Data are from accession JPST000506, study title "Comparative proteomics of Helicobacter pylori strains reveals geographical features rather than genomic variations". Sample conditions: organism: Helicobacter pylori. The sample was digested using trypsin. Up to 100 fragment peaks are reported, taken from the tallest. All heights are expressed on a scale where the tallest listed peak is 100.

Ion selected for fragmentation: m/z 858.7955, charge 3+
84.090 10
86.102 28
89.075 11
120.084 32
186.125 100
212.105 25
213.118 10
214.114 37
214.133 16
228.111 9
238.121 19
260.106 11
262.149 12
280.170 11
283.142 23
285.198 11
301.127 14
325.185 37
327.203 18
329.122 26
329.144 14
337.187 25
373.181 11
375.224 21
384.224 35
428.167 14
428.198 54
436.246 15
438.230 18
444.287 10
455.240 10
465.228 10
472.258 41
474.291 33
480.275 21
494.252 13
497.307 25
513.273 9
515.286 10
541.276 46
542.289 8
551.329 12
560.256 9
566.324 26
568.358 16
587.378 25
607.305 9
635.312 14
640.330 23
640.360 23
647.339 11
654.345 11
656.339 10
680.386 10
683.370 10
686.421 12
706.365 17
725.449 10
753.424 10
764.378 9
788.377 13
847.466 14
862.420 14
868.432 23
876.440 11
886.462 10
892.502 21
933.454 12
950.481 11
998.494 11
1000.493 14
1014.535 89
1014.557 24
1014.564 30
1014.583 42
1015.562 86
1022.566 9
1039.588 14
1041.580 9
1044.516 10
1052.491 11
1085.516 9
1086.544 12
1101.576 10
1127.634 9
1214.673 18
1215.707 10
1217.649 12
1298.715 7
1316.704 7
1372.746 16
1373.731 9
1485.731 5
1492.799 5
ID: [Carbamidomethyl]-GVIGLAPNLFYGTSIPAC[Carbamidomethyl]VIVLDK - low
Neutral mass: 2573.365 Da
Interpreted peaks: 186.125 = a2, 428.198 = int(PAC[Carbamidomethyl]V), 541.276 = int(PAC[Carbamidomethyl]VI), 472.258 = int(PNLF), 325.185 = int(PNL), 384.224 = b4, 474.291 = y4, 1014.564 = y9, 497.307 = b5, 587.378 = y5, 283.142 = int(APN), 375.224 = y3, 327.203 = b3, 1214.673 = y11, 1372.746 = y13, 1039.588 = b10, 1022.566 = b10-NH3, 1298.715 = y12-NH3